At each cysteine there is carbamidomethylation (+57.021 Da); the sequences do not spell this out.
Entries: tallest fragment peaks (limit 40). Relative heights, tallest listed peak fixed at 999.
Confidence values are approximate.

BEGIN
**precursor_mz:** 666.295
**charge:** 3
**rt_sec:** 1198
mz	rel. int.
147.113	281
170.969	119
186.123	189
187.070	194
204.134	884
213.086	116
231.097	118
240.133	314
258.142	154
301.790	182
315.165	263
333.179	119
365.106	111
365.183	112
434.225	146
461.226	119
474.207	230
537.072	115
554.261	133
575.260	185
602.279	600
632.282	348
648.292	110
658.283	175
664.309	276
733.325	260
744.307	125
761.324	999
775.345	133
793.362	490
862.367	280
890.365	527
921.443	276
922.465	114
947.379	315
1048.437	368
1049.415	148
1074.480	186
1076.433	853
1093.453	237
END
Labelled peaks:
m/z 147.113: y1
m/z 204.134: y2
m/z 333.179: y3
m/z 434.225: y4
m/z 664.309: y6
m/z 793.362: y7
m/z 921.443: y8
m/z 461.226: y8++
m/z 554.261: y10++
m/z 474.207: b4
m/z 575.260: b5
m/z 632.282: b6
m/z 761.324: b7
m/z 890.365: b8
m/z 947.379: b9
m/z 1076.433: b10
m/z 186.123: y2-H2O
m/z 315.165: y3-H2O
m/z 775.345: y7-H2O
m/z 744.307: b7-NH3
m/z 658.283: b12-H2O++
m/z 733.325: a7
m/z 862.367: a8
m/z 1048.437: a10
m/z 187.070: internal-GE
m/z 213.086: internal-ET-H2O
m/z 231.097: internal-ET
m/z 240.133: internal-EK-H2O
m/z 258.142: internal-EK
Peptide call: RGEMTGEEGEKETETEGK (99%)
Bond coverage: 13 of 17
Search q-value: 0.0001
From protein: Sodium/potassium/calcium exchanger 1 (Slc24a1, Q91WD8)
Taxon: Mus musculus
Order taken from the database: R1-M4, T13-E14

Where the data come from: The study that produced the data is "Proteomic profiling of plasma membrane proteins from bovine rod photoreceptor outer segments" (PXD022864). The study's record names Bos taurus and Mus musculus. Recorded for this sample: material: retina serial section; section number: 3. The digest was prepared with trypsin. Spectra from Q Exactive HF, fragmentation method HCD.